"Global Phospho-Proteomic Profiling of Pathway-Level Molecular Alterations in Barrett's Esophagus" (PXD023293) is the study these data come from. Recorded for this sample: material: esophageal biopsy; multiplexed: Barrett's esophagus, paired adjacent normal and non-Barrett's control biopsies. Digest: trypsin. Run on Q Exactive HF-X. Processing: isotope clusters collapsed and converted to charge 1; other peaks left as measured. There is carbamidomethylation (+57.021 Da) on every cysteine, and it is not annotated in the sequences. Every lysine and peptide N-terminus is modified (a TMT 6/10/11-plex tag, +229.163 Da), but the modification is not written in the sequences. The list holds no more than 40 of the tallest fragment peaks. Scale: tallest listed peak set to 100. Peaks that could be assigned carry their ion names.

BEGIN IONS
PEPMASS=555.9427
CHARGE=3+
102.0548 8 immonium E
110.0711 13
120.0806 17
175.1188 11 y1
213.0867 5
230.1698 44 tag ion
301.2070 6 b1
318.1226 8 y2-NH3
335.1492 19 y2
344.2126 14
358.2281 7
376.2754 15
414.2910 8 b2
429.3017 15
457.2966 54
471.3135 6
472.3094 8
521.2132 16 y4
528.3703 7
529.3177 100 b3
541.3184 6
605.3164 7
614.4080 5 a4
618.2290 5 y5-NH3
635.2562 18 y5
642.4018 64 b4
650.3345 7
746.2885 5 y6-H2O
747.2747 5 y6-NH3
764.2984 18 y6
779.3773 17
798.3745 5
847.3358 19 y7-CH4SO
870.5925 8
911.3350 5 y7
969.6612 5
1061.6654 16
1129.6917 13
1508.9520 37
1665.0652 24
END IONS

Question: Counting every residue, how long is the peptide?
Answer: 12 residues.

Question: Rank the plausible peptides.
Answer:
1. ALDLLM[Oxidation]ENGECR (0.99)

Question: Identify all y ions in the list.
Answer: y1, y2, y4, y5, y6 and y7.

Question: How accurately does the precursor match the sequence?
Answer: We calculate m/z 555.9428, so the error is -0.1 ppm.

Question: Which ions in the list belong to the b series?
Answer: b1, b2, b3 and b4.